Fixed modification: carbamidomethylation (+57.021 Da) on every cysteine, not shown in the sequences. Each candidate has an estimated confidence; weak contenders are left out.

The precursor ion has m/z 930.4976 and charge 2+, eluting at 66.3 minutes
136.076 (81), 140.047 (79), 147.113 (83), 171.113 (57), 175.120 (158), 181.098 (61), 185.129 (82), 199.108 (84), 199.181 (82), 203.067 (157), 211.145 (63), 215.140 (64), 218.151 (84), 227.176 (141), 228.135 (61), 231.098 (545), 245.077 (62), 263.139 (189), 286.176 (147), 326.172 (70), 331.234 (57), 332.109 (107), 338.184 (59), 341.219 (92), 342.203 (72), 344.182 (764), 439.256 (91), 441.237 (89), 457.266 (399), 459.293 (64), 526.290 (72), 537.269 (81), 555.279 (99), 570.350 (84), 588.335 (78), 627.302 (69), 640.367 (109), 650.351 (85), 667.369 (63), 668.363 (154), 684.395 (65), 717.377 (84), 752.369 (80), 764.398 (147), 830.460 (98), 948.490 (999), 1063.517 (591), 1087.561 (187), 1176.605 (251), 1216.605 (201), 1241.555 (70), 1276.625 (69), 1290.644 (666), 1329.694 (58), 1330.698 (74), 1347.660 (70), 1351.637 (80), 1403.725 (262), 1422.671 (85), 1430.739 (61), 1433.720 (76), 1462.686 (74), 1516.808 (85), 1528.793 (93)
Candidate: TEILINIDPVSNAAAYR 0.99
Calculated mass: 1858.9789 Da
Precursor mass error: +1.0 ppm
Explained intensity: 59%
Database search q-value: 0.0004
Source protein: Arylsulfatase I-like (LOC116287081, A0A6P8H1M5)
Position in protein: 382-398
Observed mass: 1858.981 Da
Order not shown by the fragments: T1-E2, P9-V10, S11-A15
Peak labels:
y1: 175.120
y2: 338.184
y7: 752.369
y9: 948.490
y10: 1063.517
y11: 1176.605
y12: 1290.644
y13: 1403.725
y14: 1516.808
b2: 231.098
b3: 344.182
b4: 457.266
b5: 570.350
b6: 684.395
b3-18: 326.172
b4-18: 439.256
b6-17: 667.369
int IL-28: 199.181
int IL: 227.176
int IN: 228.135
int LIN: 341.219
Y immonium: 136.076

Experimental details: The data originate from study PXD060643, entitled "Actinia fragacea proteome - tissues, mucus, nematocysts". The sample was sourced from Actinia fragacea. The proteins underwent trypsin digestion. How were the spectra acquired? On Q Exactive HF, using HCD.